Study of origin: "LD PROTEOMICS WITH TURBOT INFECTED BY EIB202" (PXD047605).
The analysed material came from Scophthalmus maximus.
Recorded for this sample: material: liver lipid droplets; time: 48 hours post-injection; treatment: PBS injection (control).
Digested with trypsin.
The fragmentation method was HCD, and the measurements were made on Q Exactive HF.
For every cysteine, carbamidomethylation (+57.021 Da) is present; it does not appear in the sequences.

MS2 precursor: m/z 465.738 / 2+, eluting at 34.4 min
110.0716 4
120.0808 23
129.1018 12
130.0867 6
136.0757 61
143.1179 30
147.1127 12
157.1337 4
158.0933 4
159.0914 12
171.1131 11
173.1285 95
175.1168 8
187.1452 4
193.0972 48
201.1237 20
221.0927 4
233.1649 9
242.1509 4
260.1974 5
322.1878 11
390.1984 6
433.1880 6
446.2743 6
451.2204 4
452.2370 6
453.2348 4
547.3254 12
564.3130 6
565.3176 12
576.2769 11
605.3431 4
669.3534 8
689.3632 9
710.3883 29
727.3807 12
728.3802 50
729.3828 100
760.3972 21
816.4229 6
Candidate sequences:
#1 GYYTWLK: 99%
Modifications: none | Chemical formula: C47H63N9O11 | Theoretical neutral mass: 929.4647 Da | Backbone bonds with an ion: 5 of 6 | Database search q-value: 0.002 | Neutral mass: 929.461 Da
Peak identities: 136.0757 [Y immonium], 193.0972 [a2], 710.3883 [y5], 147.1127 [y1], 159.0914 [W immonium], 547.3254 [y4], 129.1018 [y1-H2O], 130.0867 [y1-NH3], 446.2743 [y3], 260.1974 [y2], 221.0927 [b2]